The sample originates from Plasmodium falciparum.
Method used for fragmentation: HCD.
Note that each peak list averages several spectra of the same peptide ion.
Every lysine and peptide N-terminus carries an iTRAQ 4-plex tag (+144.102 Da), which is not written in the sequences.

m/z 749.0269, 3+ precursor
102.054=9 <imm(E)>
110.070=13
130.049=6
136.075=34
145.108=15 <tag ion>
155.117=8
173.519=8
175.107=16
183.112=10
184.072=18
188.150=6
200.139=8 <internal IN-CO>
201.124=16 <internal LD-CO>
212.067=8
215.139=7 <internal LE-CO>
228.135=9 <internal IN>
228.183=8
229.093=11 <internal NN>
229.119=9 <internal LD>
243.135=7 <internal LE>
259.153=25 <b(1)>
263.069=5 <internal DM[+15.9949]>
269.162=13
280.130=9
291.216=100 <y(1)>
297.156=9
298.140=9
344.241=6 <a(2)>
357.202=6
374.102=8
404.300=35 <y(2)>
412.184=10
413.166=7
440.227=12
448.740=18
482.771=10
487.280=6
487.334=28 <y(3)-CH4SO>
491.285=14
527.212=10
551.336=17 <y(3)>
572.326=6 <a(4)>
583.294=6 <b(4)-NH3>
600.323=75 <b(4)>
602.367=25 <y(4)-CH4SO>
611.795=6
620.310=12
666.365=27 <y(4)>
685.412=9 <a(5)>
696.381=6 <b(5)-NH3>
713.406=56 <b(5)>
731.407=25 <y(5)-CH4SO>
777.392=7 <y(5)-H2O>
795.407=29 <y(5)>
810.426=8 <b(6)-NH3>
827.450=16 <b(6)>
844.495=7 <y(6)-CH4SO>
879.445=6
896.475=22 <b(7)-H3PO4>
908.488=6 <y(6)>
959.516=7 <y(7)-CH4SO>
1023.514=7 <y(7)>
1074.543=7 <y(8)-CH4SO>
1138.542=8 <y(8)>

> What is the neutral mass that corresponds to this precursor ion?
2244.059 Da, calculated as (m/z − 1.00728) × 3.

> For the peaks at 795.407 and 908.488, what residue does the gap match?
The spacing comes out at 113.081. That corresponds to leucine or isoleucine (L/I), residue mass 113.084.

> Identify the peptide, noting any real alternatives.
NINNLNS[+79.9663]LDDLEDM[+15.9949]IK (confidence 99%)